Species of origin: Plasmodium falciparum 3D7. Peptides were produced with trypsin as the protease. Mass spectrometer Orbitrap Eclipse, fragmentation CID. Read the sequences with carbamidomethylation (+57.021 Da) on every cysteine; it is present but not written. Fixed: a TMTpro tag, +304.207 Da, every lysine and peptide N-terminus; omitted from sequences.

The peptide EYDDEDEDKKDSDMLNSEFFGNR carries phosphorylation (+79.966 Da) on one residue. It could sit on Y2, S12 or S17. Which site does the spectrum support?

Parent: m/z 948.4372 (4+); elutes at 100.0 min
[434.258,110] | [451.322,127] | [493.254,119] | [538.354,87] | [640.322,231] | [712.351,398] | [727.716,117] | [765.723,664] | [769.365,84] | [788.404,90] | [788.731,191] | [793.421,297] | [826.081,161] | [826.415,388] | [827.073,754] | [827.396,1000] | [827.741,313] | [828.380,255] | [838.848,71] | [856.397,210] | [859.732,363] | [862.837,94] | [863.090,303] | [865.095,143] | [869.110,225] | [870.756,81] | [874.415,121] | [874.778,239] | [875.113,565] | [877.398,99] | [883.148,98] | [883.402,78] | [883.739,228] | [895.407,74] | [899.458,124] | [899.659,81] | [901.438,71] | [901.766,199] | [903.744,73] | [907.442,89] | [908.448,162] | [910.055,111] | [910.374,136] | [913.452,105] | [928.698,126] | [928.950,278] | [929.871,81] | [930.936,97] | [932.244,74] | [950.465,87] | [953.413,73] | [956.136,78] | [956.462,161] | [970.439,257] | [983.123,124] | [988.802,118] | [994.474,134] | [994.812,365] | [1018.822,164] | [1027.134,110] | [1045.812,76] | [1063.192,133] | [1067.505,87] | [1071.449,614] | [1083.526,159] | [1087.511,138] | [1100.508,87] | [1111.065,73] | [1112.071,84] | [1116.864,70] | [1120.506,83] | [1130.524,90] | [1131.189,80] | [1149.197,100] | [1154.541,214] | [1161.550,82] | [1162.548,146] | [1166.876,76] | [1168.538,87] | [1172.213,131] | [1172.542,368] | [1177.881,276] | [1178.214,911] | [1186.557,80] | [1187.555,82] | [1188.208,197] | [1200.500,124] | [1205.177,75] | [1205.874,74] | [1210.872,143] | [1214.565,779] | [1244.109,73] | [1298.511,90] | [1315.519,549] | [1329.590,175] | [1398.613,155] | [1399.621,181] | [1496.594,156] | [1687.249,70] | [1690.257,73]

It is S12, and not S17, that fits b13+++ at 859.732, y8 at 970.439 and y10 at 1214.565. The ions b11+++ at 765.723, b6 at 1071.449 and b8 at 1315.519 fit S12 and not Y2. The site is S12, that is, EYDDEDEDKKDS(+79.97)DMLNSEFFGNR.

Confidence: 99%
Peaks accounted for: 434.258 = b1, 493.254 = y4, 640.322 = y5, 712.351 = b3, 765.723 = b11+++, 769.365 = y6, 826.081 = y15+++, 826.415 = y15+++ isotope, 856.397 = y7, 859.732 = b13+++, 874.415 = b9++, 907.442 = y17+++, 953.413 = y8-NH3, 970.439 = y8, 988.802 = y19+++, 1027.134 = y20+++, 1071.449 = b6, 1083.526 = y9, 1149.197 = b20+++, 1200.500 = b7, 1214.565 = y10, 1315.519 = b8, 1329.590 = y11, 1398.613 = y12-H3PO4, 1399.621 = y12-H3PO4 isotope, 1496.594 = y12